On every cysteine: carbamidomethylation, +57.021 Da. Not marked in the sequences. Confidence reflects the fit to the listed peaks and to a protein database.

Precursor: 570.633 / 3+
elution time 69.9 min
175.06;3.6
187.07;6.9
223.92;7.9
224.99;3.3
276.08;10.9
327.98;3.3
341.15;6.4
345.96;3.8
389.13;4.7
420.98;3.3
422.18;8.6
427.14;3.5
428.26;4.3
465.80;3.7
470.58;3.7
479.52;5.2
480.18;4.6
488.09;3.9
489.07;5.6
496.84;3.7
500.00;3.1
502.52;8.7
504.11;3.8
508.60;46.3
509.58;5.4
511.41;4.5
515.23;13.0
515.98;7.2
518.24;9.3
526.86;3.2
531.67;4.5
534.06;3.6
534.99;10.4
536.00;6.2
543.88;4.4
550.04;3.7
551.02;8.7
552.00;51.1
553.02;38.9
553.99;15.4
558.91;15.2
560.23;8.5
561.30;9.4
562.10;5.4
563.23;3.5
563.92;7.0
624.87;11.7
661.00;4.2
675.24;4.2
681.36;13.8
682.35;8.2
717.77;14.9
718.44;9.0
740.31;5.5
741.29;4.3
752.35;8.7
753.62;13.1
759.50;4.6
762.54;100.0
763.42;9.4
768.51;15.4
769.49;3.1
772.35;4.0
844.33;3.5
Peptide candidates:
* SVPANAATFVAYEITR: near certain, 99%
Formula: C77H120N20O24
Intensity explained: 31%
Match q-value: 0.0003
Neutral mass: 1708.877 Da
Stretches of unproven order: S1-V2, P3-V10
Fragment assignments:
* 762.54 = y14²⁺
* 768.51 = b15²⁺
* 717.77 = b14²⁺
* 681.36 = y5
* 515.23 = b11²⁺
* 276.08 = y2
* 518.24 = y4
* 752.35 = y6
* 187.07 = b2
* 389.13 = y3
* 175.06 = y1

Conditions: Proteins were subjected to digestion with trypsin. Ion dissociation was performed by CID. Expect fragment mass errors of up to 0.5 m/z.